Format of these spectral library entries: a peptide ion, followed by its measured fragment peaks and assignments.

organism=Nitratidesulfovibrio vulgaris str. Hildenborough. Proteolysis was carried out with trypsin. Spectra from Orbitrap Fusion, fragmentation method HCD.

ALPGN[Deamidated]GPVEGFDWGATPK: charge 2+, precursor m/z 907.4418
147.113 3 y(1)
155.082 9 PG internal
157.134 11 a(2)
169.134 4
173.482 11
185.129 4 b(2)
226.156 7 y(2)-H2O
244.167 40 y(2)
270.109 15 PGN[Deamidated] internal
327.131 20 PGN[Deamidated]G internal
345.215 10 y(3)
473.274 6 y(5)
495.258 7
505.242 3
523.254 9 PGN[Deamidated]GPV internal
634.286 4
652.292 10
652.824 5
659.354 20 y(6)
738.850 3
766.858 5 y(15)++
774.380 6 y(7)
806.380 14 y(16)-H2O++
806.881 19 y(16)-H2O++ iso1
815.384 87 y(16)++
815.886 100 y(16)++ iso1
921.451 4 y(8)
960.462 5 y(9)-H2O
971.417 9
978.472 31 y(9)
1089.506 5 y(10)-H2O
1107.515 24 y(10)
1303.640 13 y(12)
1360.657 10 y(13)
1368.593 4
1386.605 5
1475.692 3 y(14)
1476.688 4 y(14) iso1
1532.710 4 y(15)
1533.711 5 y(15) iso1
Posterior probability: 0.99